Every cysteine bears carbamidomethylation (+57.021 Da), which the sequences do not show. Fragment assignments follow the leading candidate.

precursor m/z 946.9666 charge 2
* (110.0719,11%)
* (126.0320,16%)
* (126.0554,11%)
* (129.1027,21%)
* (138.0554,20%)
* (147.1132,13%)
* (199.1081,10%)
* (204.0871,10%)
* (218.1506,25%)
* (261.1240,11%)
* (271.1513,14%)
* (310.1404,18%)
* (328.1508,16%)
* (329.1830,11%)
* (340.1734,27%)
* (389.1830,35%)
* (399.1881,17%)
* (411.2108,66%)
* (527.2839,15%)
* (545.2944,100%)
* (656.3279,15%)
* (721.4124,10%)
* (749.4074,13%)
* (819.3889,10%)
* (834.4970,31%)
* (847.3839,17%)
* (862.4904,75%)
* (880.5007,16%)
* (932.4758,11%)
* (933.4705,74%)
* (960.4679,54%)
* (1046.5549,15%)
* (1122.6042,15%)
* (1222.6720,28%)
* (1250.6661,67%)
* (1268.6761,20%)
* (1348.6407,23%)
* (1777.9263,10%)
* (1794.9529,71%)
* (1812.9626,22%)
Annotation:
  147.1132 y1 +K
  218.1506 y2 +A
  545.2944 y5 +PTE
  933.4705 y8 +PYQ
  1046.5549 y9 +L
  271.1513 b2 +RN
  847.3839 b7
  960.4679 b8 +L
  1348.6407 b11 +PYQ
  129.1027 y1-H2O
  329.1830 y3-H2O
  527.2839 y5-H2O
  656.3279 y6-NH3
  819.3889 y7-NH3
  340.1734 b3-H3PO4
  411.2108 b4-H3PO4
  749.4074 b7-H3PO4
  862.4904 b8-H3PO4
  1122.6042 b10-H3PO4
  1250.6661 b11-H3PO4
  932.4758 a8
  199.1081 internal PT
  261.1240 internal PY
  310.1404 internal PTE-H2O
  328.1508 internal PTE
  389.1830 internal PYQ
  399.1881 internal PTEA
Putative IDs:
1) RNS(ph)APQILPYQPTEAK 99%
Mods: phosphorylation on S3
Molecular formula: C80H130N23O28P
Theoretical neutral mass: 1891.9193 Da
Precursor mass error: -0.4 ppm

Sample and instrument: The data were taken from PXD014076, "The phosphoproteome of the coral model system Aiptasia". The sample is from Exaiptasia diaphana. The sample: material: whole anemones; extract: TiO2 phosphopeptide enrichment after high pH fractionation. Peptides were generated by digestion with trypsin. The peak lists were processed by MaxQuant, which moves fragments of known charge to their 1+ m/z.